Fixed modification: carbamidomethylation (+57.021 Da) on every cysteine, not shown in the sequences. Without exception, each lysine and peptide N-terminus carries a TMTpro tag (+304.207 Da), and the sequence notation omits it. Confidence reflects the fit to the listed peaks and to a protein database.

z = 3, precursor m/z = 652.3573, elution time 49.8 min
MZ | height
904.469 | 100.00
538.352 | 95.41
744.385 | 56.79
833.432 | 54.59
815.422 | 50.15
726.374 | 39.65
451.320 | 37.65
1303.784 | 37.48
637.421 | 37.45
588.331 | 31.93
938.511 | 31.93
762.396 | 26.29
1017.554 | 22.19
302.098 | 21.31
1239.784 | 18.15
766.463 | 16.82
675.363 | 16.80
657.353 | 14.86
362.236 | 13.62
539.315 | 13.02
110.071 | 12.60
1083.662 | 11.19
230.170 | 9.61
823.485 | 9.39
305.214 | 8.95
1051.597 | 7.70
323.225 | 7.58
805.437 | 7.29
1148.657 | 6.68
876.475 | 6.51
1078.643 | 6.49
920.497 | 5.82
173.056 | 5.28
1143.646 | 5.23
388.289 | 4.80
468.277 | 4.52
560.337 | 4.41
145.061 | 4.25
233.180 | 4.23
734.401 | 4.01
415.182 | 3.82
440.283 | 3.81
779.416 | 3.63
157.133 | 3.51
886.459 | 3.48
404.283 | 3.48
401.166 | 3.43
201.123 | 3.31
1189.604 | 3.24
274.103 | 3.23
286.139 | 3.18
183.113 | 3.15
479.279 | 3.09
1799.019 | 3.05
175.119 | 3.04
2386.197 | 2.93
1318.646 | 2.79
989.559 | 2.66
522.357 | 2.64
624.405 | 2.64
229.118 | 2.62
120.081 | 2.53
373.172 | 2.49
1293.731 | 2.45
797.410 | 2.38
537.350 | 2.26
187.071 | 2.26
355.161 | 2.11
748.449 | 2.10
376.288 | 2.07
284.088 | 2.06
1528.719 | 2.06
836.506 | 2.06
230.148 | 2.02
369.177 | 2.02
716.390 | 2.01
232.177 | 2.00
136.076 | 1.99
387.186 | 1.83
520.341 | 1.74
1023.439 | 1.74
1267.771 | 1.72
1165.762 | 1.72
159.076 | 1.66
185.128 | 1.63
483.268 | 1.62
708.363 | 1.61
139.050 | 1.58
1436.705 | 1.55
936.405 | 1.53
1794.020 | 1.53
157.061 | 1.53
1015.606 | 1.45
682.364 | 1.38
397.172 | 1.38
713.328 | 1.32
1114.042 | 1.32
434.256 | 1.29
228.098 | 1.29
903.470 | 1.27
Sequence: GPESSAALN[Deamidated]GEVSK, confident, 99%
Modifications: deamidation on N9
Elemental formula: C71[13C]14H141N17[15N]4O30
Monoisotopic mass: 1954.0504 Da
Error: -0.2 ppm
Bond coverage: 12 of 13
Precursor neutral mass: 1954.050 Da
Ion assignments: 904.469 -> b7; 538.352 -> y2; 744.385 -> b5-H2O; 833.432 -> b6; 815.422 -> b6-H2O; 451.320 -> y1; 637.421 -> y3; 588.331 -> b3; 938.511 -> y6; 762.396 -> b5; 1017.554 -> b8; 302.098 -> internal-N[Deamidated]GE; 766.463 -> y4; 675.363 -> b4; 657.353 -> b4-H2O; 362.236 -> b1; 823.485 -> y5; 305.214 -> tag ion; 1051.597 -> y7; 805.437 -> a6; 876.475 -> a7; 920.497 -> y6-H2O; 173.056 -> internal-N[Deamidated]G; 560.337 -> a3; 145.061 -> internal-N[Deamidated]G-CO; 734.401 -> a5; 415.182 -> internal-LN[Deamidated]GE; 157.133 -> internal-AL-CO; 886.459 -> b7-H2O; 401.166 -> internal-PESS; 201.123 -> internal-LN[Deamidated]-CO; 1189.604 -> b10; 286.139 -> internal-LN[Deamidated]G; 1318.646 -> b11; 989.559 -> a8; 229.118 -> internal-LN[Deamidated]; 373.172 -> internal-GEVS; 187.071 -> internal-GE; 748.449 -> y4-H2O; 284.088 -> internal-N[Deamidated]GE-H2O; 520.341 -> y2-H2O; 159.076 -> internal-SA; 185.128 -> internal-AL

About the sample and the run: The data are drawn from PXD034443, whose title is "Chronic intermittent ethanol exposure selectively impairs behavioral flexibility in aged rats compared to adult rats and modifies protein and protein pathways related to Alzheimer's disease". The sample was sourced from Rattus norvegicus. The sample: material: hippocampus; time: young adult (8 weeks old at start); tmt mix: ethanol gavage and water gavage rats; fraction: 15. The peptides come from proteins digested with trypsin. MS used: Q Exactive HF.